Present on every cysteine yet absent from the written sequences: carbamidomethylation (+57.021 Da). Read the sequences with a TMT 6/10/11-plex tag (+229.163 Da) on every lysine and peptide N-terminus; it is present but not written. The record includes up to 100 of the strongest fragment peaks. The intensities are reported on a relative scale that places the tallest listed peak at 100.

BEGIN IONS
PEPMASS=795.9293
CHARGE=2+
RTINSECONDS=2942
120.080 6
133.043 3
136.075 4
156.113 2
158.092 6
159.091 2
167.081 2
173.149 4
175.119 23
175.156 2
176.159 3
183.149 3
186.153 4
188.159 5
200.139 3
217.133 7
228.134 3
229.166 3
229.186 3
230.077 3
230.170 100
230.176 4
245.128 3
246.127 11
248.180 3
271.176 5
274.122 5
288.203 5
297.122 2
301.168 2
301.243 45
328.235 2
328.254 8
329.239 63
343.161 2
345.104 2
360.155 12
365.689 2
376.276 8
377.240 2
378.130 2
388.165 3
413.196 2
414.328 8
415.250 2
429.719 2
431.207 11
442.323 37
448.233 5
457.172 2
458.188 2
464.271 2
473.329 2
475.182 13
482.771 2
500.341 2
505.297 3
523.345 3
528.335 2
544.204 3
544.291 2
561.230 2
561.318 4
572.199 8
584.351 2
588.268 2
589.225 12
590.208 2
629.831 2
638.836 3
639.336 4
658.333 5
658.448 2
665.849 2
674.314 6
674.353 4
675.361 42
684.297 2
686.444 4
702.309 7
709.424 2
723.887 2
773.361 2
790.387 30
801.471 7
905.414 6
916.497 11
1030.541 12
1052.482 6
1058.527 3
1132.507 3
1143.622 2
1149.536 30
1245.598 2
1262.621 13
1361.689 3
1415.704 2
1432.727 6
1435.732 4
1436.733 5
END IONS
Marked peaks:
- y1, 175.119
- y2, 288.203
- y3, 448.233
- y4, 561.318
- y5, 675.361
- y6, 790.387
- y7, 905.414
- y8, 1052.482
- y9, 1149.536
- y10, 1262.621
- b1, 329.239
- b2, 442.323
- b4, 686.444
- b5, 801.471
- b6, 916.497
- b7, 1030.541
- b8, 1143.622
- y1-NH3, 158.092
- y2-NH3, 271.176
- y3-NH3, 431.207
- y4-NH3, 544.291
- y5-NH3, 658.333
- y6-NH3, 773.361
- y9-NH3, 1132.507
- y10-NH3, 1245.598
- a1, 301.243
- a2, 414.328
- a4, 658.448
- internal NI-CO, 200.139
- internal PF-CO, 217.133
- internal NI, 228.134
- internal DN, 230.077
- internal PF, 245.128
- internal IC-CO, 246.127
- internal IC, 274.122
- internal DNI, 343.161
- internal DDN, 345.104
- internal PFD, 360.155
- internal FDD, 378.130
- internal NIC, 388.165
- internal DDNI, 458.188
- internal PFDD, 475.182
- internal PFDDN, 589.225
- internal PFDDNI, 702.309
- immonium F, 120.080
- immonium C(cam), 133.043
- intact tag, 230.170
Top hit: VLPFDDNICLR
Reliability: confident, 99%
Elemental formula: C68[13C]4H116N17[15N]O20S | Calculated mass: 1589.8439 Da | Mass error: +0.1 ppm | Intensity explained: 78% | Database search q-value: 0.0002 | Precursor neutral mass: 1589.844 Da | Stretches of unproven order: none

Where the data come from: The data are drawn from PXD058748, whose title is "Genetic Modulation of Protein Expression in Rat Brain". Origin (species): Rattus norvegicus. Recorded for this sample: material: whole brain. The peptides result from digestion with trypsin. For these measurements the instrument was Orbitrap Fusion and fragmentation was done by HCD.